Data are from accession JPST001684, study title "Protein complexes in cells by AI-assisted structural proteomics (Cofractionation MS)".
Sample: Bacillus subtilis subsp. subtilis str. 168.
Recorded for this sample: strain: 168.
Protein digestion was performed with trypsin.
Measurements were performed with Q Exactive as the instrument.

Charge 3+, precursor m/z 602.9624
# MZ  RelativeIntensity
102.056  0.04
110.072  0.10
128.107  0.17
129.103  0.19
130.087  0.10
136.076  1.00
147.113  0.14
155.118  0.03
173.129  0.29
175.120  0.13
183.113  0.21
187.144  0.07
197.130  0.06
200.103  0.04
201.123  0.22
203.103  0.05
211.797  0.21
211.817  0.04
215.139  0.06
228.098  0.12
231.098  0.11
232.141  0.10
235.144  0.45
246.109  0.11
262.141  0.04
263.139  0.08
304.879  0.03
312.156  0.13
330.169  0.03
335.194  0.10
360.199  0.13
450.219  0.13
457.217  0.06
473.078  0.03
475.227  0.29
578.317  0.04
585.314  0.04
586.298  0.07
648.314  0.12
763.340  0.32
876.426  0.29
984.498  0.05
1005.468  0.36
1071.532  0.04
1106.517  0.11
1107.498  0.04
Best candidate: VYSGTLDSGSYVKN(+0.98)STK (confidence 0.90)
Modifications: deamidation on N14
Formula: C78H123N19O30
Calculated mass: 1805.8683 Da
Bonds covered: 7 of 16
Species: Bacillus subtilis
Order taken from the database: V1-Y2, S3-D7, G9-V12, S15-T16
Identified fragments: y1-H2O 129.10 | y1-NH3 130.09 | Y immonium 136.08 | y1 147.11 | internal-SGT-H2O 228.10 | a2 235.14 | internal-SGT 246.11 | b2 263.14 | internal-TLD-H2O 312.16 | internal-TLD 330.17 | y3 335.19 | y4 450.22 | y5 578.32 | y9 984.50 | y10 1071.53